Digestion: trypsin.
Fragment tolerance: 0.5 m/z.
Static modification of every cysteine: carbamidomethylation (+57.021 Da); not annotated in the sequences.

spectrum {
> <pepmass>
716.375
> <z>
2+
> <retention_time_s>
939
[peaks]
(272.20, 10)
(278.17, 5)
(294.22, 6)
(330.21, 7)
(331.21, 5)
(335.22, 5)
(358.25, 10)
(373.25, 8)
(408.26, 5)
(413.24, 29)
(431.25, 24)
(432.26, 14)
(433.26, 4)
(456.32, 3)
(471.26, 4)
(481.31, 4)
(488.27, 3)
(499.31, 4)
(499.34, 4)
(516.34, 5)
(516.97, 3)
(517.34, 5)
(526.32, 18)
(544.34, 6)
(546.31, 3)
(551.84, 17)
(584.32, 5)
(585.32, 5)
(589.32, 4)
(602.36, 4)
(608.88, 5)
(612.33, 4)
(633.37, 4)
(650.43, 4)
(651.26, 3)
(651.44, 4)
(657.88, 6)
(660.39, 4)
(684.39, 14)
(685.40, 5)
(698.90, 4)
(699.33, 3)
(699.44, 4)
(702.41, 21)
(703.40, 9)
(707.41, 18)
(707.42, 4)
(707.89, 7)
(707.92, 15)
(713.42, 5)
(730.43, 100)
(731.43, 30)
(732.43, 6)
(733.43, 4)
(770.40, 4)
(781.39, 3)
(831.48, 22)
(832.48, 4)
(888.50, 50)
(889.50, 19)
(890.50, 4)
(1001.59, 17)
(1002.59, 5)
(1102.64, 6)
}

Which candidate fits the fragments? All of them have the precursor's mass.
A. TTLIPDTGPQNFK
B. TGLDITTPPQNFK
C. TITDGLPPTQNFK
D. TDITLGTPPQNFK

Pick D, TDITLGTPPQNFK. Per candidate, the matched b and y ions number 4 for A, 7 for B, 7 for C and 13 for D.

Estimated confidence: almost certain
Peaks accounted for: 294.22 (y2), 408.26 (y3), 633.37 (y5), 730.43 (y6), 831.48 (y7), 888.50 (y8), 1001.59 (y9), 1102.64 (y10), 551.84 (y10^2+), 330.21 (b3), 431.25 (b4), 544.34 (b5), 702.41 (b7), 713.42 (y6-NH3), 413.24 (b4-H2O), 526.32 (b5-H2O), 684.39 (b7-H2O), 781.39 (b8-H2O), 516.34 (a5), 707.41 (parent-H2O^2+), 685.40 (b7-H2O 13C), 703.40 (b7 13C), 731.43 (y6 13C), 832.48 (y7 13C), 889.50 (y8 13C), 1002.59 (y9 13C)